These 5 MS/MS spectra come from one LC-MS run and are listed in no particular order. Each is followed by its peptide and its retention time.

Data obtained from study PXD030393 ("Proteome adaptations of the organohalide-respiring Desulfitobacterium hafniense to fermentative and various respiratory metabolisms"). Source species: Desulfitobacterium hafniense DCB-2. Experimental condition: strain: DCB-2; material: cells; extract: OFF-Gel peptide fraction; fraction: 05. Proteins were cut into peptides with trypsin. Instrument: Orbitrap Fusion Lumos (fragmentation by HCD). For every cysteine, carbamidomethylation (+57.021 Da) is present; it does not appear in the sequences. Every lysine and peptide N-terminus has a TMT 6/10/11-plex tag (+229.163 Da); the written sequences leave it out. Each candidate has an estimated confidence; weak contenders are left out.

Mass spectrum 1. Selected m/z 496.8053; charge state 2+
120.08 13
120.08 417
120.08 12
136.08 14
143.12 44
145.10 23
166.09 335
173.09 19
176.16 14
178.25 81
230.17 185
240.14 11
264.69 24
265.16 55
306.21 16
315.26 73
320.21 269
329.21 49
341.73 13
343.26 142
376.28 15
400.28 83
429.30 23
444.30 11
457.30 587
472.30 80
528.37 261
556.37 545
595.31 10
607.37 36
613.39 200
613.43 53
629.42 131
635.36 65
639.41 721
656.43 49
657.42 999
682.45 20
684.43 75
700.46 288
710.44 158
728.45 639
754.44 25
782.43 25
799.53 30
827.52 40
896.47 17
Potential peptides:
#1 LGGVTAVF, firm, 99%
Assignments:
120.08 13 unassigned
120.08 417 imm F
120.08 12 unassigned
136.08 14 unassigned
143.12 44 unassigned
145.10 23 int. TA-CO
166.09 335 y1+
173.09 19 int. TA
176.16 14 unassigned
178.25 81 unassigned
230.17 185 intact tag
240.14 11 unassigned
264.69 24 unassigned
265.16 55 y2+
306.21 16 unassigned
315.26 73 a1+
320.21 269 unassigned
329.21 49 unassigned
341.73 13 unassigned
343.26 142 b1+
376.28 15 unassigned
400.28 83 b2+
429.30 23 a3+
444.30 11 unassigned
457.30 587 b3+
472.30 80 unassigned
528.37 261 a4+
556.37 545 b4+
595.31 10 unassigned
607.37 36 unassigned
613.39 200 unassigned
613.43 53 unassigned
629.42 131 a5+
635.36 65 unassigned
639.41 721 b5-H2O+
656.43 49 unassigned
657.42 999 b5+
682.45 20 unassigned
684.43 75 unassigned
700.46 288 a6+
710.44 158 b6-H2O+
728.45 639 b6+
754.44 25 unassigned
782.43 25 unassigned
799.53 30 a7+
827.52 40 b7+
896.47 17 unassigned
Elution time: 110.7 minutes

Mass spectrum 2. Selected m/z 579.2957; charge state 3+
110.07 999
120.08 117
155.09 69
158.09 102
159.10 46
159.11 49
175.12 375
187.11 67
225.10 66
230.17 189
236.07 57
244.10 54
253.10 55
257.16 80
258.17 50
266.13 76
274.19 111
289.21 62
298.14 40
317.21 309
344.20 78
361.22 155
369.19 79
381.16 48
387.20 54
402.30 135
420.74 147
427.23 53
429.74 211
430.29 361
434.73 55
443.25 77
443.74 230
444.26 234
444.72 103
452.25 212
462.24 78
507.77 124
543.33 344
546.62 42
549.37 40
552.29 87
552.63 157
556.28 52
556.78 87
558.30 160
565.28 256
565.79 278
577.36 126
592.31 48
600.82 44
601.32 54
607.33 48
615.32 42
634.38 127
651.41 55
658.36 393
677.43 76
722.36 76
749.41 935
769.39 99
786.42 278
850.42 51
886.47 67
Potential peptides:
#1 SIFGDHQDVM[Oxidation]SVR, firm, 99%
Assignments:
110.07 999 imm H
120.08 117 imm F
155.09 69 unassigned
158.09 102 y1-NH3+
159.10 46 unassigned
159.11 49 int. SV-CO
175.12 375 y1+
187.11 67 int. SV
225.10 66 int. DH-CO
230.17 189 intact tag
236.07 57 unassigned
244.10 54 int. QD
253.10 55 int. DH
257.16 80 y2-NH3+
258.17 50 unassigned
266.13 76 int. HQ
274.19 111 y2+
289.21 62 a1+
298.14 40 unassigned
317.21 309 b1+
344.20 78 y3-NH3+
361.22 155 y3+
369.19 79 unassigned
381.16 48 int. DHQ
387.20 54 unassigned
402.30 135 a2+
420.74 147 unassigned
427.23 53 unassigned
429.74 211 unassigned
430.29 361 b2+
434.73 55 b6-H2O++
443.25 77 unassigned
443.74 230 b6++
444.26 234 y4-CH4SO+
444.72 103 unassigned
452.25 212 unassigned
462.24 78 unassigned
507.77 124 b7++
543.33 344 y5-CH4SO+
546.62 42 unassigned
549.37 40 a3+
552.29 87 unassigned
552.63 157 unassigned
556.28 52 b8-H2O++
556.78 87 b8-NH3++
558.30 160 unassigned
565.28 256 b8++
565.79 278 b8++ isotope
577.36 126 b3+
592.31 48 unassigned
600.82 44 unassigned
601.32 54 unassigned
607.33 48 y5+
615.32 42 unassigned
634.38 127 b4+
651.41 55 unassigned
658.36 393 y6-CH4SO+
677.43 76 unassigned
722.36 76 y6+
749.41 935 b5+
769.39 99 unassigned
786.42 278 y7-CH4SO+
850.42 51 y7+
886.47 67 b6+
Elution time: 70.1 minutes

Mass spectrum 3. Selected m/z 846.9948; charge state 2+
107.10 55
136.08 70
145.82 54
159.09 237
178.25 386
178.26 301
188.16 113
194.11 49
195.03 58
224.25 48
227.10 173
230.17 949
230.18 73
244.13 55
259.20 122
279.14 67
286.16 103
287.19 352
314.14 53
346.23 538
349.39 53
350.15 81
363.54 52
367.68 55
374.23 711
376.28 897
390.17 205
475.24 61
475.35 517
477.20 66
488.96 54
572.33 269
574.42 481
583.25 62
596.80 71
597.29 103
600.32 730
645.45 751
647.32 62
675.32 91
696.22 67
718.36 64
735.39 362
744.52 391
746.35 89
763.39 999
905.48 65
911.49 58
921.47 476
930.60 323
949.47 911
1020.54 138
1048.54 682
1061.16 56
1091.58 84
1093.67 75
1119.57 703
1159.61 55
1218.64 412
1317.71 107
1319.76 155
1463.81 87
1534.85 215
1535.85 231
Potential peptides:
#1 GSPEYWVAVVK, firm, 99%
Assignments:
107.10 55 unassigned
136.08 70 imm Y
145.82 54 unassigned
159.09 237 imm W
178.25 386 unassigned
178.26 301 unassigned
188.16 113 unassigned
194.11 49 unassigned
195.03 58 unassigned
224.25 48 unassigned
227.10 173 int. PE
230.17 949 intact tag
230.18 73 unassigned
244.13 55 unassigned
259.20 122 a1+
279.14 67 unassigned
286.16 103 int. WV
287.19 352 b1+
314.14 53 int. SPE
346.23 538 a2+
349.39 53 unassigned
350.15 81 int. YW
363.54 52 unassigned
367.68 55 unassigned
374.23 711 b2+
376.28 897 y1+
390.17 205 int. PEY
475.24 61 unassigned
475.35 517 y2+
477.20 66 int. SPEY
488.96 54 unassigned
572.33 269 a4+
574.42 481 y3+
583.25 62 unassigned
596.80 71 unassigned
597.29 103 unassigned
600.32 730 b4+
645.45 751 y4+
647.32 62 unassigned
675.32 91 int. PEYWV
696.22 67 unassigned
718.36 64 unassigned
735.39 362 a5+
744.52 391 y5+
746.35 89 int. PEYWVA
763.39 999 b5+
905.48 65 unassigned
911.49 58 unassigned
921.47 476 a6+
930.60 323 y6+
949.47 911 b6+
1020.54 138 a7+
1048.54 682 b7+
1061.16 56 unassigned
1091.58 84 a8+
1093.67 75 y7+
1119.57 703 b8+
1159.61 55 unassigned
1218.64 412 b9+
1317.71 107 b10+
1319.76 155 y9+
1463.81 87 unassigned
1534.85 215 unassigned
1535.85 231 unassigned
Elution time: 101.6 minutes

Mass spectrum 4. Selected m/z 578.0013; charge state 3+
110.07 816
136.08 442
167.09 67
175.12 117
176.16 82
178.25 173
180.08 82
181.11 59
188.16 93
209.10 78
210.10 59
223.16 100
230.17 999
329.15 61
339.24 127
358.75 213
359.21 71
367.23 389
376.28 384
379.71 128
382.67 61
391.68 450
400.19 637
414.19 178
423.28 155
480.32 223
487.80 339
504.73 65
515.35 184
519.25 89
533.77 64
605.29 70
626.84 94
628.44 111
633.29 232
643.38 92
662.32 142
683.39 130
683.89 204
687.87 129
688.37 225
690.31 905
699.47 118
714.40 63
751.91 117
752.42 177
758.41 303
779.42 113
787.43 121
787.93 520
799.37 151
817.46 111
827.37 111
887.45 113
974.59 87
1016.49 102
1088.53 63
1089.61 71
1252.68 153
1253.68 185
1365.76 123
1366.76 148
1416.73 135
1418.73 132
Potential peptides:
#1 HIYDEEAIRK, firm, 99%
Assignments:
110.07 816 imm H
136.08 442 imm Y
167.09 67 unassigned
175.12 117 unassigned
176.16 82 unassigned
178.25 173 unassigned
180.08 82 unassigned
181.11 59 unassigned
188.16 93 unassigned
209.10 78 unassigned
210.10 59 unassigned
223.16 100 unassigned
230.17 999 intact tag
329.15 61 unassigned
339.24 127 a1+
358.75 213 y4++
359.21 71 unassigned
367.23 389 b1+
376.28 384 y1+
379.71 128 b4++
382.67 61 unassigned
391.68 450 unassigned
400.19 637 unassigned
414.19 178 unassigned
423.28 155 y5++
480.32 223 b2+
487.80 339 y6++
504.73 65 unassigned
515.35 184 y2-NH3+
519.25 89 unassigned
533.77 64 unassigned
605.29 70 unassigned
626.84 94 y8++
628.44 111 y3-NH3+
633.29 232 unassigned
643.38 92 b3+
662.32 142 unassigned
683.39 130 y9++
683.89 204 y9++ isotope
687.87 129 unassigned
688.37 225 unassigned
690.31 905 unassigned
699.47 118 y4-NH3+
714.40 63 unassigned
751.91 117 unassigned
752.42 177 unassigned
758.41 303 b4+
779.42 113 unassigned
787.43 121 unassigned
787.93 520 unassigned
799.37 151 unassigned
817.46 111 unassigned
827.37 111 unassigned
887.45 113 b5+
974.59 87 y6+
1016.49 102 b6+
1088.53 63 unassigned
1089.61 71 y7+
1252.68 153 y8+
1253.68 185 y8+ isotope
1365.76 123 y9+
1366.76 148 y9+ isotope
1416.73 135 unassigned
1418.73 132 unassigned
Elution time: 63.3 minutes

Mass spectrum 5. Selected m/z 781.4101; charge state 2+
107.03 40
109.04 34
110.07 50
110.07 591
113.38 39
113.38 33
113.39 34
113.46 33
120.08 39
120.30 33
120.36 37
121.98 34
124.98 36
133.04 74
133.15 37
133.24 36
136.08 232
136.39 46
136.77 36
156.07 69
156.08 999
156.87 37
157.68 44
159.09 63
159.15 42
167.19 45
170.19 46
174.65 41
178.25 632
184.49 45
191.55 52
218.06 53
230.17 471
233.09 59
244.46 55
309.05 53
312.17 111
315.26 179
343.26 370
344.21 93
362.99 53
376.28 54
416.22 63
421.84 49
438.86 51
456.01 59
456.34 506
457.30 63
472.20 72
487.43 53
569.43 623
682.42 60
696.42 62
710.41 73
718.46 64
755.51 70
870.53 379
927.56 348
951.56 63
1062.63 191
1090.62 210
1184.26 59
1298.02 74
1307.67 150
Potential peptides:
#1 IILWDGYCGVH, firm, 99%
Assignments:
107.03 40 unassigned
109.04 34 unassigned
110.07 50 unassigned
110.07 591 imm H
113.38 39 unassigned
113.38 33 unassigned
113.39 34 unassigned
113.46 33 unassigned
120.08 39 unassigned
120.30 33 unassigned
120.36 37 unassigned
121.98 34 unassigned
124.98 36 unassigned
133.04 74 imm C(cam)
133.15 37 unassigned
133.24 36 unassigned
136.08 232 imm Y
136.39 46 unassigned
136.77 36 unassigned
156.07 69 unassigned
156.08 999 y1+
156.87 37 unassigned
157.68 44 unassigned
159.09 63 imm W
159.15 42 unassigned
167.19 45 unassigned
170.19 46 unassigned
174.65 41 unassigned
178.25 632 unassigned
184.49 45 unassigned
191.55 52 unassigned
218.06 53 int. CG
230.17 471 intact tag
233.09 59 unassigned
244.46 55 unassigned
309.05 53 unassigned
312.17 111 y3+
315.26 179 a1+
343.26 370 b1+
344.21 93 unassigned
362.99 53 unassigned
376.28 54 unassigned
416.22 63 unassigned
421.84 49 unassigned
438.86 51 unassigned
456.01 59 unassigned
456.34 506 b2+
457.30 63 unassigned
472.20 72 y4+
487.43 53 unassigned
569.43 623 b3+
682.42 60 unassigned
696.42 62 unassigned
710.41 73 unassigned
718.46 64 unassigned
755.51 70 b4+
870.53 379 b5+
927.56 348 b6+
951.56 63 unassigned
1062.63 191 a7+
1090.62 210 b7+
1184.26 59 unassigned
1298.02 74 unassigned
1307.67 150 b9+
Elution time: 107.8 minutes